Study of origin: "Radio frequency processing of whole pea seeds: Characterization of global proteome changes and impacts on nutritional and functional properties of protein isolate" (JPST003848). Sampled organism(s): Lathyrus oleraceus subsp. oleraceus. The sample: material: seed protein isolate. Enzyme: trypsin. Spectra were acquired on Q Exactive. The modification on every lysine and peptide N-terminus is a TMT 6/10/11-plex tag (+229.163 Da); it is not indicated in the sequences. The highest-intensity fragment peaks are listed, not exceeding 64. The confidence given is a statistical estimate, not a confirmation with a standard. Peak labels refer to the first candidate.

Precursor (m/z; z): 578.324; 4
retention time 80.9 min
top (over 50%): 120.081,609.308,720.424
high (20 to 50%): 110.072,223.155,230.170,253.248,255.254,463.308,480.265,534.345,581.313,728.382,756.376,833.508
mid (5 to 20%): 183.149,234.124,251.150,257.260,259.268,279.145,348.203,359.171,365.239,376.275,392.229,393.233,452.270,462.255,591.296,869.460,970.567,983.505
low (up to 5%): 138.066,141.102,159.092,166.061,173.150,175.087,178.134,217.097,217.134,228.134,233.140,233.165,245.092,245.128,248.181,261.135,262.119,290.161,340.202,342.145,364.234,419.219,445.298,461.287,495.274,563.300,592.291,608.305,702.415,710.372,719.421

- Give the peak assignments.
  376.275,y1+ +K
463.308,y2+ +S
534.345,y3+ +A
720.424,y4+ +W
833.508,y5+ +I
970.567,y6+ +H
393.233,b1+ +Y
480.265,b2+ +S
609.308,b3+ +E
756.376,b4+ +F
869.460,b5+ +I
983.505,b6+ +N
445.298,y2-H2O+
223.155,y2-H2O++
702.415,y4-H2O+
462.255,b2-H2O+
591.296,b3-H2O+
365.239,a1+
452.270,a2+
581.313,a3+
728.382,a4+
217.134,int(FP-CO)
228.134,int(IN)
234.124,int(NF-CO)
245.128,int(FP)
251.150,int(IH)
262.119,int(NF)
348.203,int(PIH)
359.171,int(NFP)
364.234,int(IHI)
461.287,int(PIHI)
495.274,int(FPIH)
110.072,immonium H
120.081,immonium F
159.092,immonium W
230.170,cleaved tag

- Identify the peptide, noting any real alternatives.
  YSEFINFPIHIWASK
How sure: 99%

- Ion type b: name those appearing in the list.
  b1, b2, b3, b4, b5 and b6.

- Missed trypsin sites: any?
  Missed cleavages: none.